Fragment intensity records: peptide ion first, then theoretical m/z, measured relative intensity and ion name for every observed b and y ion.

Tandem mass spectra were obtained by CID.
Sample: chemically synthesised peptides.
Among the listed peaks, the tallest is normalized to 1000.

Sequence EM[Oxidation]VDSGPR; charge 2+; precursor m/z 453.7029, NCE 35
(175.119,57) = y1
(266.130,3) = y5++
(272.172,205) = y2
(277.085,69) = b2
(315.664,32) = y6++
(329.193,806) = y3
(376.154,132) = b3
(389.182,43) = y7++
(416.225,674) = y4
(491.181,45) = b4
(531.252,1000) = y5
(578.213,22) = b5
(630.321,625) = y6
(635.234,8) = b6
(732.287,18) = b7
(777.356,11) = y7

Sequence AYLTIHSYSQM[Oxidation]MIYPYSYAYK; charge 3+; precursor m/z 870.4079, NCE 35
(310.176,19) = y2
(316.158,18) = y5++
(348.192,20) = b3
(350.195,5) = b6++
(381.213,32) = y3
(393.711,11) = b7++
(397.690,8) = y6++
(446.216,67) = y7++
(449.239,9) = b4
(475.243,7) = b8++
(518.759,27) = b9++
(527.748,108) = y8++
(544.277,40) = y4
(562.324,28) = b5
(584.290,14) = y9++
(631.309,66) = y5
(649.810,43) = y10++
(656.306,369) = b11++
(699.382,32) = b6
(721.826,456) = b12++
(723.328,137) = y11++
(778.368,893) = b13++
(786.414,74) = b7
(787.357,77) = y12++
(794.372,115) = y6
(830.873,82) = y13++
(859.899,296) = b14++
(891.425,550) = y7
(908.426,59) = b15++
(912.405,56) = y14++
(949.478,60) = b8
(955.921,25) = y15++
(989.958,50) = b16++
(1024.450,39) = y16++
(1033.474,94) = b17++
(1036.510,60) = b9
(1054.488,1000) = y8
(1080.992,24) = y17++
(1115.005,30) = b18++
(1131.516,56) = y18++
(1150.524,74) = b19++
(1164.568,43) = b10
(1167.572,170) = y9
(1188.058,21) = y19++
(1232.055,43) = b20++
(1269.590,31) = y20++
(1298.613,47) = y10
(1311.604,57) = b11
(1442.644,24) = b12
(1445.648,15) = y11
(1555.728,36) = b13
(1718.792,7) = b14

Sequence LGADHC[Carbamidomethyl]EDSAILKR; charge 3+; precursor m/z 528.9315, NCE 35
(152.111,1) = y2++
(171.113,53) = b2
(175.119,116) = y1
(208.653,24) = y3++
(242.150,35) = b3
(247.622,3) = b5++
(265.195,118) = y4++
(300.713,72) = y5++
(303.214,135) = y2
(344.229,555) = y6++
(357.177,120) = b4
(392.158,12) = b7++
(401.743,140) = y7++
(416.298,512) = y3
(449.672,98) = b8++
(466.264,112) = y8++
(493.188,97) = b9++
(494.236,111) = b5
(528.706,2) = b10++
(529.382,2) = y4
(546.279,158) = y9++
(585.248,51) = b11++
(600.419,255) = y5
(614.809,730) = y10++
(641.790,21) = b12++
(654.266,62) = b6
(672.322,278) = y11++
(687.451,131) = y6
(705.838,7) = b13++
(707.841,412) = y12++
(736.352,1000) = y13++
(783.309,74) = b7
(802.478,49) = y7
(898.336,292) = b8
(931.521,16) = y8
(985.368,36) = b9
(1056.405,151) = b10
(1091.551,11) = y9
(1169.489,32) = b11
(1282.573,13) = b12

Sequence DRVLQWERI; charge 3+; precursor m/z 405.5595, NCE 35
(132.102,20) = y1
(186.106,4) = b3++
(209.126,7) = y3++
(242.648,58) = b4++
(272.135,25) = b2
(288.203,57) = y2
(302.166,279) = y4++
(306.677,1000) = b5++
(366.195,96) = y5++
(371.204,160) = b3
(417.246,264) = y3
(422.737,23) = y6++
(464.238,45) = b7++
(472.272,14) = y7++
(484.288,310) = b4
(542.288,131) = b8++
(550.322,20) = y8++
(603.325,879) = y4
(612.346,209) = b5
(731.383,30) = y5
(798.426,5) = b6

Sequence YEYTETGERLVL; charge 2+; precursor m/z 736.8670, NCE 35
(231.170,65) = y2
(293.113,143) = b2
(344.254,12) = y3
(394.237,22) = y7++
(456.177,74) = b3
(500.355,119) = y4
(509.282,28) = y9++
(557.224,59) = b4
(565.243,277) = b9++
(590.814,116) = y10++
(621.786,738) = b10++
(629.398,93) = y5
(655.335,21) = y11++
(671.320,1000) = b11++
(686.267,271) = b5
(686.420,271) = y6
(787.314,318) = b6
(787.467,318) = y7
(844.336,26) = b7
(916.510,121) = y8
(973.379,62) = b8
(1017.557,134) = y9
(1129.480,98) = b9
(1180.621,184) = y10
(1242.564,388) = b10
(1309.663,3) = y11
(1341.632,24) = b11

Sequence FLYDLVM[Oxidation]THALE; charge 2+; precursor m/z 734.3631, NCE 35
(261.145,307) = y2
(261.160,307) = b2
(332.182,24) = y3
(424.223,71) = b3
(465.242,1) = y8++
(469.241,129) = y4
(522.755,32) = y9++
(539.250,195) = b4
(570.288,280) = y5
(604.287,1000) = y10++
(604.294,1000) = b10++
(652.334,612) = b5
(660.829,996) = y11++
(660.836,996) = b11++
(717.324,652) = y6
(751.403,226) = b6
(816.392,505) = y7
(898.438,116) = b7
(929.476,223) = y8
(999.486,70) = b8
(1044.503,301) = y9
(1136.544,91) = b9
(1207.566,738) = y10
(1207.582,738) = b10
(1320.650,131) = y11
(1320.666,131) = b11

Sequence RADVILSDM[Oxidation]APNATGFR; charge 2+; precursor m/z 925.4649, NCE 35
(322.187,2) = y2
(343.172,205) = b3
(379.209,23) = y3
(417.217,1) = y8++
(435.738,1) = b8++
(442.241,49) = b4
(480.257,15) = y4
(509.255,3) = b9++
(548.248,1) = y10++
(551.294,21) = y5
(555.325,46) = b5
(593.300,2) = b11++
(648.306,19) = y12++
(650.322,6) = b12++
(665.337,10) = y6
(668.409,79) = b6
(685.840,12) = b13++
(704.848,11) = y13++
(736.364,7) = b14++
(755.441,43) = b7
(762.389,79) = y7
(764.875,1) = b15++
(811.896,5) = y15++
(833.426,57) = y8
(838.409,3) = b16++
(847.414,4) = y16++
(870.468,1000) = b8
(980.462,492) = y9
(1017.503,32) = b9
(1088.541,63) = b10
(1095.489,27) = y10
(1182.521,59) = y11
(1185.593,5) = b11
(1295.605,29) = y12
(1299.636,19) = b12
(1370.673,18) = b13
(1408.689,46) = y13
(1471.721,18) = b14
(1507.757,177) = y14
(1528.742,8) = b15
(1622.784,25) = y15
(1675.811,29) = b16
(1693.821,18) = y16

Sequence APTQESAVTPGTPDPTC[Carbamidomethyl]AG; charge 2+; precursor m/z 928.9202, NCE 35
(270.145,9) = b3
(398.203,16) = b4
(408.155,11) = y4
(505.208,15) = y5
(527.246,40) = b5
(614.278,9) = b6
(620.234,11) = y6
(685.315,48) = b7
(717.287,90) = y7
(784.384,657) = b8
(818.335,10) = y8
(875.356,104) = y9
(885.431,942) = b9
(972.409,1000) = y10
(982.484,6) = b10
(1039.505,13) = b11
(1073.457,820) = y11
(1140.553,142) = b12
(1172.525,25) = y12
(1352.633,15) = b14
(1449.686,7) = b15
(1550.733,8) = b16

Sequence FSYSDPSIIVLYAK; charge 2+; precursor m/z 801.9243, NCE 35
(235.108,13) = b2
(381.213,72) = y3
(398.171,19) = b3
(410.271,1) = y7++
(485.203,39) = b4
(494.297,82) = y4
(502.313,12) = y9++
(559.826,10) = y10++
(593.366,78) = y5
(600.230,282) = b5
(603.342,4) = y11++
(684.874,233) = y12++
(697.283,9) = b6
(706.450,111) = y6
(728.390,20) = y13++
(784.315,29) = b7
(819.534,20) = y7
(897.399,50) = b8
(906.566,38) = y8
(1003.619,1000) = y9
(1010.483,35) = b9
(1109.551,43) = b10
(1118.646,247) = y10
(1205.678,251) = y11
(1222.635,40) = b11
(1368.741,89) = y12
(1385.699,27) = b12
(1455.773,17) = y13
(1456.736,19) = b13